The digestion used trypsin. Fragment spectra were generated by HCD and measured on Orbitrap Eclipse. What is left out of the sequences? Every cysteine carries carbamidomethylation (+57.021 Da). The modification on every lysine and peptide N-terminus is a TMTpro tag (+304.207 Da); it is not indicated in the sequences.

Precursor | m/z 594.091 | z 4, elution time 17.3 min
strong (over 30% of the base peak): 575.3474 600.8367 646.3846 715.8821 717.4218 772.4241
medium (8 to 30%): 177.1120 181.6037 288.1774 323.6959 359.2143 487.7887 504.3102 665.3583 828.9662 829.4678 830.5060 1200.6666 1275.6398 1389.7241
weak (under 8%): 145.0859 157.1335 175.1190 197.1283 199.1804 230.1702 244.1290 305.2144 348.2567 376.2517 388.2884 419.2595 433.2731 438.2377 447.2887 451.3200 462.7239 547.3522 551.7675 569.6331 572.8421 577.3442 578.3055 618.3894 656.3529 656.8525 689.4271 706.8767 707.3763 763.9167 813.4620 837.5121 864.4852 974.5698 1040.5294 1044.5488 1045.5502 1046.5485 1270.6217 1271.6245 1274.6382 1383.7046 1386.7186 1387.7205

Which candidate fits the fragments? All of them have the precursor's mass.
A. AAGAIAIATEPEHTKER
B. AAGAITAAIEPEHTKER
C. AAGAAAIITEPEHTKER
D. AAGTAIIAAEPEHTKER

C = AAGAAAIITEPEHTKER. For the b and y ions, the match counts are 13 for A, 12 for B, 19 for C and 11 for D.

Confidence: 99%
Peak annotations: b6 = 717.4218, b5 = 646.3846, y9++ = 715.8821, y7++ = 600.8367, b4 = 575.3474, y10++ = 772.4241, b3 = 504.3102, b7 = 830.5060, y11++ 13C = 829.4678, y11++ = 828.9662, y7 = 1200.6666, y8++ = 665.3583, y5++ = 487.7887, b1 = 376.2517, b2 = 447.2887, tag ion = 305.2144, y1 = 175.1190, y8-H2O++ 13C = 656.8525, y12++ = 864.4852, a4 = 547.3522, y8-H2O++ = 656.3529, a5 = 618.3894, y10-NH3++ = 763.9167, y9-H2O++ 13C = 707.3763, y5 = 974.5698, y9-H2O++ = 706.8767, a6 = 689.4271, a1 = 348.2567, y4 = 837.5121, y4++ = 419.2595